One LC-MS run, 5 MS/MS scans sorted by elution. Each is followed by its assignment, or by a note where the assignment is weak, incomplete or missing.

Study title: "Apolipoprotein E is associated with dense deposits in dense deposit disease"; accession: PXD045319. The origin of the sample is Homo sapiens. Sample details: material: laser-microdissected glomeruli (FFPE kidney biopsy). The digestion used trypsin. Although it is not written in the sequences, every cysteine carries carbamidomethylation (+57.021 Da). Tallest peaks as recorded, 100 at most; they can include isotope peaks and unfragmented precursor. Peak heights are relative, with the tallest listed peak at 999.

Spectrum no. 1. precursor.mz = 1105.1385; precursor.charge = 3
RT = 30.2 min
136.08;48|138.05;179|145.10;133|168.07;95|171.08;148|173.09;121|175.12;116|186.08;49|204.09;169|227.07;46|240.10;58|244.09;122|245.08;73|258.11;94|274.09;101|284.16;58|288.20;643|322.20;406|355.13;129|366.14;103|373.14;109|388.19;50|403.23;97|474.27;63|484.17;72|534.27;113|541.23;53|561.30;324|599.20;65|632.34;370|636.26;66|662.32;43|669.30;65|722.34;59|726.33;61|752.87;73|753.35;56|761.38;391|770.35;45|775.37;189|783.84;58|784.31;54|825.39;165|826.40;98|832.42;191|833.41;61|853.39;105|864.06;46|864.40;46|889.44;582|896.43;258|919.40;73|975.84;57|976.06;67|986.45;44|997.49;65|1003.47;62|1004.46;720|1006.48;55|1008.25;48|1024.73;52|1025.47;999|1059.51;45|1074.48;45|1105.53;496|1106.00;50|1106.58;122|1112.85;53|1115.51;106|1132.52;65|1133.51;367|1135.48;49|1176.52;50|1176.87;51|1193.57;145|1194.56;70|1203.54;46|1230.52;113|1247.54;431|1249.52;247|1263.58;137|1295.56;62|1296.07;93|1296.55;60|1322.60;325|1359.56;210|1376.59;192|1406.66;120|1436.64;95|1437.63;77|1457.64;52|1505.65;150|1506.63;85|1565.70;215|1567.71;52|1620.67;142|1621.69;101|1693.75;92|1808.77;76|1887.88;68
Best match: TAMSTPHVAEPAENEQDEQDEN[+0.9840]GAEASADLR (prob. 0.80) / TAMSTPHVAEPAENEQDEQ[+0.9840]DENGAEASADLR (prob. 0.05)
These differ only in where the modification sits.
Explained peaks for the first candidate:
175.12  y1
288.20  y2
403.23  y3
474.27  y4
561.30  y5
632.34  y6
761.38  y7
832.42  y8
889.44  y9
1004.46  y10
1133.51  y11
1376.59  y13
1620.67  y15
173.09  b2
726.33  b7
825.39  b8
896.43  b9
1025.47  b10
1193.57  b12
1322.60  b13
1436.64  b14
1565.70  b15
1693.75  b16
1808.77  b17
986.45  y10-H2O
1230.52  y12-H2O
1359.56  y13-NH3
145.10  a2
227.07  DE-H2O internal
240.10  EQ-H2O internal
244.09  EN internal
245.08  DE internal
258.11  EQ internal
355.13  ENE-H2O internal
373.14  ENE internal
534.27  PHVAE internal
541.23  PAENE internal
1621.69  y15+i

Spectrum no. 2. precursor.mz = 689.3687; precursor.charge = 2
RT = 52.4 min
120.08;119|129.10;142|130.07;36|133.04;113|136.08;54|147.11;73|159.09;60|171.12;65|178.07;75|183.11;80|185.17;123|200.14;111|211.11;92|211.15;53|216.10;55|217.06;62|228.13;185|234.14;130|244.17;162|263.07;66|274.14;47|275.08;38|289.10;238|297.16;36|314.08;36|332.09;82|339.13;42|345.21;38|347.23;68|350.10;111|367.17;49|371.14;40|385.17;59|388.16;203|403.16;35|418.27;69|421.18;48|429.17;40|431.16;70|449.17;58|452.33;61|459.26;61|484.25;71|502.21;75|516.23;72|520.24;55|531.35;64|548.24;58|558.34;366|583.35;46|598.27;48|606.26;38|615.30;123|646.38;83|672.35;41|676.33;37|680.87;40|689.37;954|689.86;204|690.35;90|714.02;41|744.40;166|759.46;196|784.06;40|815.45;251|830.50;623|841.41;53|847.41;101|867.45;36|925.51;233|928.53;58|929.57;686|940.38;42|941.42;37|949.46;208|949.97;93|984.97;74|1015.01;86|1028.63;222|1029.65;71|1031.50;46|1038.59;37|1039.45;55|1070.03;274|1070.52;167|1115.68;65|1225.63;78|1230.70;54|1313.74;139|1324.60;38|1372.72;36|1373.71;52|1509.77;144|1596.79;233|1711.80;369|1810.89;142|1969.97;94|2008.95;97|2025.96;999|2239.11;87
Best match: M[+15.9949]N[+0.9840]SVVALDLAISK (prob. 0.99)
Explained peaks:
147.11  y1
234.14  y2
347.23  y3
418.27  y4
531.35  y5
646.38  y6
759.46  y7
830.50  y8
929.57  y9
1028.63  y10
1115.68  y11
558.34  y11^2
1230.70  y12
263.07  b2
350.10  b3
449.17  b4
548.24  b5
1031.50  b10
129.10  y1-H2O
332.09  b3-H2O
431.16  b4-H2O
520.24  a5
680.87  parent-NH3^2
689.37  parent^2

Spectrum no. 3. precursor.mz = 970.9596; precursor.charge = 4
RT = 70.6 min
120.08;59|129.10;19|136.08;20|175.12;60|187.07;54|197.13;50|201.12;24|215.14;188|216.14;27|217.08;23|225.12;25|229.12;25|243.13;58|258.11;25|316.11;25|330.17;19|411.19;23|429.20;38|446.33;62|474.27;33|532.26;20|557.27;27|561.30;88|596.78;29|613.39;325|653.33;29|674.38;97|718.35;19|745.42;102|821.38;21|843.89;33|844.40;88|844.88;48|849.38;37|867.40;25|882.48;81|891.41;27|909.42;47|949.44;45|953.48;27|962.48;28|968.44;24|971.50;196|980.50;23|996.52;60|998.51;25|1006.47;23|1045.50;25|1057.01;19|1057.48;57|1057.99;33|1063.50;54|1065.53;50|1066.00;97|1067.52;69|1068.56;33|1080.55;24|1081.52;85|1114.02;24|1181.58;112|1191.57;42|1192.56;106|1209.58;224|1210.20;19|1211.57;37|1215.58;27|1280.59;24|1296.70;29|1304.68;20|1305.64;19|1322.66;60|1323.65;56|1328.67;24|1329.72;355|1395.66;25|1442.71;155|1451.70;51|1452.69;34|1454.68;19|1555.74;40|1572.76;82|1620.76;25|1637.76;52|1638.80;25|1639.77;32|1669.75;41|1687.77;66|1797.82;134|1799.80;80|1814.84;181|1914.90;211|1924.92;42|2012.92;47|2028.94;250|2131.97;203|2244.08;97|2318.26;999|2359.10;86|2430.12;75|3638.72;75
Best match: EIGEATEHLTQLEADLTDVQDEN[+0.9840]FNANHALSGLER (prob. 0.70) / EIGEATEHLTQLEADLTDVQDENFNAN[+0.9840]HALSGLER (prob. 0.05) / EIGEATEHLTQLEADLTDVQDENFN[+0.9840]ANHALSGLER (prob. 0.05)
These differ only in where the modification sits.
Explained peaks for the first candidate:
175.12  y1
474.27  y4
561.30  y5
674.38  y6
745.42  y7
882.48  y8
996.52  y9
1181.58  y11
1328.67  y12
1572.76  y14
1687.77  y15
844.40  y15^2
1914.90  y17
1066.00  y19^2
2244.08  y20
2359.10  y21
2430.12  y22
1215.58  y22^2
891.41  y24^3
3638.72  y33
243.13  b2
429.20  b4
867.40  b8
1081.52  b10
1209.58  b11
1322.66  b12
1451.70  b13
1637.76  b15
1555.74  y14-NH3
1669.75  y15-H2O
1797.82  y16-H2O
949.44  y17-NH3^2
2012.92  y18-NH3
1006.47  y18-H2O^2
1057.01  y19-H2O^2
1057.48  y19-NH3^2
1114.02  y20-NH3^2
225.12  b2-H2O
411.19  b4-H2O
849.38  b8-H2O
962.48  b9-H2O
1063.50  b10-H2O
532.26  b10-H2O^2
1191.57  b11-H2O
1192.56  b11-NH3
596.78  b11-NH3^2
1305.64  b12-NH3
653.33  b12-NH3^2
1620.76  b15-NH3
215.14  a2
187.07  GE internal
201.12  LS internal
217.08  TD internal
229.12  DL internal
258.11  GEA internal
316.11  EAD internal
330.17  DLT internal
120.08  Imm-F
216.14  a2+i
1452.69  b13+i

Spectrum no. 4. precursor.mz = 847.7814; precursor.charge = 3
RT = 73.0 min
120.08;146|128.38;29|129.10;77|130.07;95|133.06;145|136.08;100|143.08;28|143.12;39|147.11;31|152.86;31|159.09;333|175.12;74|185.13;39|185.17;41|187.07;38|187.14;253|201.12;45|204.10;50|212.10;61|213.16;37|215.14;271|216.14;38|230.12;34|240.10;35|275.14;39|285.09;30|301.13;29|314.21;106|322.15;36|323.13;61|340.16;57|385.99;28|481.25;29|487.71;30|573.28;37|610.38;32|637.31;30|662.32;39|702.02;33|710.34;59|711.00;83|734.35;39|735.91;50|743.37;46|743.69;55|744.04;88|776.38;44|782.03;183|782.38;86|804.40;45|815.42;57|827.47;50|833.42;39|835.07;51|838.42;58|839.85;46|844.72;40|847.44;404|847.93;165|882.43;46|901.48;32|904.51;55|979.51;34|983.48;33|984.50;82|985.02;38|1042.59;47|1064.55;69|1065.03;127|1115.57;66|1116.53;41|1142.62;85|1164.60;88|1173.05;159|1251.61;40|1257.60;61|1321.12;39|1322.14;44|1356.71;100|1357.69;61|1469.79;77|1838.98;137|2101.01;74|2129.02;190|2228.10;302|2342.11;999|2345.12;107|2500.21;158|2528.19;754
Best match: TLVVCEGQ[+0.9840]ALLDVTHSELTVTVR (prob. 0.85)
Explained peaks:
175.12  y1
904.51  y8
1142.62  y10
1356.71  y12
1469.79  y13
827.47  y15^2
985.02  y18^2
2129.02  y19
1065.03  y19^2
2228.10  y20
215.14  b2
314.21  b3
187.14  a2
216.14  b2+i

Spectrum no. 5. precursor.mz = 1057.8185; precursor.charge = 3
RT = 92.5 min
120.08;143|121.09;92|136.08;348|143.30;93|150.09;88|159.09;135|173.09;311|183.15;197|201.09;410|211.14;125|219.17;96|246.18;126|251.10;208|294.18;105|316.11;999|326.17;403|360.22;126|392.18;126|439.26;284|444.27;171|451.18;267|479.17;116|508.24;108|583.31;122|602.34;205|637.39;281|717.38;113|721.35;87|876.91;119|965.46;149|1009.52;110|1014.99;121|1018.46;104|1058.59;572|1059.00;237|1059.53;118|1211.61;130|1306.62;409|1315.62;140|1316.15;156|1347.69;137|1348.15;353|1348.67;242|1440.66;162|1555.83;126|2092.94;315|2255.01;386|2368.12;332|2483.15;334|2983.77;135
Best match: AEDYPIDLYYLMDLSYS[+27.9949]MKDDLENVK (prob. 0.20) / AEDYPIDLYYLMDLS[+27.9949]YSMKDDLENVK (prob. 0.15)
These differ only in where the modification sits.
Explained peaks for the first candidate:
246.18  y2
360.22  y3
717.38  y6
2255.01  y18
2368.12  y19
2483.15  y20
201.09  b2
316.11  b3
479.17  b4
173.09  a2
451.18  a4
326.17  PID internal
392.18  DLY internal
439.26  PIDL internal
136.08  Imm-Y